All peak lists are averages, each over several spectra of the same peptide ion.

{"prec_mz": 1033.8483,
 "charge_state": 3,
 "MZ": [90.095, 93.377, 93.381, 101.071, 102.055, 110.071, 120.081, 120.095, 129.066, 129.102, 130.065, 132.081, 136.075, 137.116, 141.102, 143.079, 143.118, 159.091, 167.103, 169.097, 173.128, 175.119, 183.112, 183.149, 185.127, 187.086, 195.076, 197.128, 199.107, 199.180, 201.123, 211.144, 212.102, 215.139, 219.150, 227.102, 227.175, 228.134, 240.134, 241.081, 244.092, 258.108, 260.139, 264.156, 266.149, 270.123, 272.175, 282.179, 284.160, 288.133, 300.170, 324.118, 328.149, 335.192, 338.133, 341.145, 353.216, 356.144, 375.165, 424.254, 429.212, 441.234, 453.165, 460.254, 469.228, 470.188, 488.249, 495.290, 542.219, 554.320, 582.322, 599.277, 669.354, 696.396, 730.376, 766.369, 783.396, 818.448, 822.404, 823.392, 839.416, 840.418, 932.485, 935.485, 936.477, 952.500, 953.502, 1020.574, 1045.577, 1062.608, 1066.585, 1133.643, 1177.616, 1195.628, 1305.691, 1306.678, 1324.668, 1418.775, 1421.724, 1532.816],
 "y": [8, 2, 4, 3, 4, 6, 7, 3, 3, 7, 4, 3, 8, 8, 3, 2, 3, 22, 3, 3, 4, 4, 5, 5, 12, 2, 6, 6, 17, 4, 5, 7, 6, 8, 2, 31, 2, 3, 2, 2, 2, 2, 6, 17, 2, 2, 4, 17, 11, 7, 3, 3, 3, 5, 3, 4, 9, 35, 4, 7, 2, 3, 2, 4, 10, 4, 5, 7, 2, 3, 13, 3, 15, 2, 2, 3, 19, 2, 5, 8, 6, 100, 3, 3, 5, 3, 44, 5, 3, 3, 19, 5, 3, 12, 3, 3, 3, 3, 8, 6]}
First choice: ISTWLELMK[+58.0055]ADGINPEELLGNSSAAAPR[+58.0055]
Posterior probability: 60%
Competing matches: none of these, probability 40%
Assigned peaks: 102.06 (immonium E), 159.09 (immonium W), 173.13 (a2), 183.11 (b2-H2O), 201.12 (b2), 240.13 (internal AAP), 244.09 (internal ADG), 284.16 (b3-H2O), 338.13 (internal PEE-H2O), 341.15 (internal NPE), 356.14 (internal PEE), 375.17 (internal STW), 429.21 (internal WLE), 460.25 (a4), 469.23 (internal PEEL), 470.19 (internal NPEE), 488.25 (b4), 582.32 (internal PEELL), 730.38 (b6), 783.40 (y15-H2O++), 840.42 (y16-NH3++), 1305.69 (b24-H2O++), 1306.68 (y24++)

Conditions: The sample material stems from Escherichia coli. The technique used to fragment the peptides was HCD.